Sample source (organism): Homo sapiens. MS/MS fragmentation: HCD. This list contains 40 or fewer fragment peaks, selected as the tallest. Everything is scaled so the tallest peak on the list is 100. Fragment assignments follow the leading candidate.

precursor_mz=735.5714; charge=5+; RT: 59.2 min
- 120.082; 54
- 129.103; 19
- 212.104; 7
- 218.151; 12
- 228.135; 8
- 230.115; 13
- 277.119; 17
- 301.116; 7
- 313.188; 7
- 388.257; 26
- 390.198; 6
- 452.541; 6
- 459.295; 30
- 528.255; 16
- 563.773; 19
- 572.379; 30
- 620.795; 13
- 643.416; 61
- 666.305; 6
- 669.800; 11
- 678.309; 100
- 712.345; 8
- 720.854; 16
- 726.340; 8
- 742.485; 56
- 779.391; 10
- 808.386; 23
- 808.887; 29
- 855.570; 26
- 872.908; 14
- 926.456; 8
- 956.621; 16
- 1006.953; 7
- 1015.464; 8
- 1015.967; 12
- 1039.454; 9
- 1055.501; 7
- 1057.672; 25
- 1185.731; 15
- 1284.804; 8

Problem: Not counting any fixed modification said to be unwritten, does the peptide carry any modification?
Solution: No modification to report.

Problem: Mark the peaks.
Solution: b12^2 at 678.309; y7 at 643.416; y8 at 742.485; imm(F) at 120.082; y6 at 572.379; y5 at 459.295; b14^2+i at 808.887; y9 at 855.570; y4 at 388.257; y11 at 1057.672; b14^2 at 808.386; y1-18 at 129.103; b10^2 at 563.773; int(FE) at 277.119; y10 at 956.621; b9^2 at 528.255; y12 at 1185.731; b15^2 at 872.908; int(TQ) at 230.115; b11^2 at 620.795; y2 at 218.151; b18^2+i at 1015.967; b12-17^2 at 669.800; b7 at 779.391; b13-17^2 at 726.340; b18^2 at 1015.464; b8 at 926.456; y13 at 1284.804; int(QV) at 228.135; b9 at 1055.501; int(ALAG) at 313.188; int(AND) at 301.116; b18-17^2 at 1006.953; int(TQ-18) at 212.104; b6 at 666.305; b7^2 at 390.198; b12^3 at 452.541

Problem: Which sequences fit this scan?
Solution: GMKPHDIFEANDLFENGNMTQVQTTLVALAGLAK [0.90]

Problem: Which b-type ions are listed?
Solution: b6, b7, b8, b9, b10, b11, b12, b14, b15 and b18.

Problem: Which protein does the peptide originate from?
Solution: Calponin-3 (CNN3, Q15417), residues 97 to 130.

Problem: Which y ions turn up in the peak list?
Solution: y2, y4, y5, y6, y7, y8, y9, y10, y11, y12 and y13.